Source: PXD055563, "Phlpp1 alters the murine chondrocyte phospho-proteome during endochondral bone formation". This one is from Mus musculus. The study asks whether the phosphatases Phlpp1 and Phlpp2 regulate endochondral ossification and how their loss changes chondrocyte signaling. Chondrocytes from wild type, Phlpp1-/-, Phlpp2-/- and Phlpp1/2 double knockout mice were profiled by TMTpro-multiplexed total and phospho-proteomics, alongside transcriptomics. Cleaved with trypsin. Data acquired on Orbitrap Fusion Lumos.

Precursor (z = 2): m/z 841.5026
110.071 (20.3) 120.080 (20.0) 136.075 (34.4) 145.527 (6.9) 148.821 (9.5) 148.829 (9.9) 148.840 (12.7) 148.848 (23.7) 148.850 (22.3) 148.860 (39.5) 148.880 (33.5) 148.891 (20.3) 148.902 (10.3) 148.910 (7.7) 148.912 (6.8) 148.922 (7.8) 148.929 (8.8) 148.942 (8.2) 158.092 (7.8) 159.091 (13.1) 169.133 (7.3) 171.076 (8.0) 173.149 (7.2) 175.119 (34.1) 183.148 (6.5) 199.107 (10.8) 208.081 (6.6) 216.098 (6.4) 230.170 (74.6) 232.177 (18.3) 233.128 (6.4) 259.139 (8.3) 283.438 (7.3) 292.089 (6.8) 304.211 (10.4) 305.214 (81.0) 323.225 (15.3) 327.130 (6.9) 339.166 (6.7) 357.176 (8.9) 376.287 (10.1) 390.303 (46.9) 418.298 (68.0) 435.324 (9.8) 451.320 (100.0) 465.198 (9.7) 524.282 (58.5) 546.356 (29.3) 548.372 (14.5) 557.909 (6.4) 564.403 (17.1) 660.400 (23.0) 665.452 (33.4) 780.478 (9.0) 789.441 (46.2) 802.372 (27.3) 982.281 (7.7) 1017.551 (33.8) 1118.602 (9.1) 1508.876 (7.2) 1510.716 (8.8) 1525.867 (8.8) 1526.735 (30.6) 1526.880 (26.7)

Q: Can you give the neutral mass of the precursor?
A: It is 1680.991 Da, since (m/z − 1.00728) × 2 gives that value.

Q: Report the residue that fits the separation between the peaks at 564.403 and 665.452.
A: Gap of 101.049 observed, consistent with residue mass 101.048 for threonine (T).

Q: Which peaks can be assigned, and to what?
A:
451.320	y1
564.403	y2
665.452	y3
780.478	y4
418.298	b1
546.356	b2
660.400	b3
789.441	b4
1017.551	b6
1118.602	b7
390.303	a1
339.166	int NEL-H2O
357.176	int NEL
305.214	whole tag

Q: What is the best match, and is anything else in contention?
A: (tmtpro)-LQNELDTLK(tmtpro) (confidence 99%)

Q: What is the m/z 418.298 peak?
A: What appears at m/z 418.298 is b1, namely the first residue (L), charge 1+.

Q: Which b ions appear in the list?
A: b1, b2, b3, b4, b6 and b7.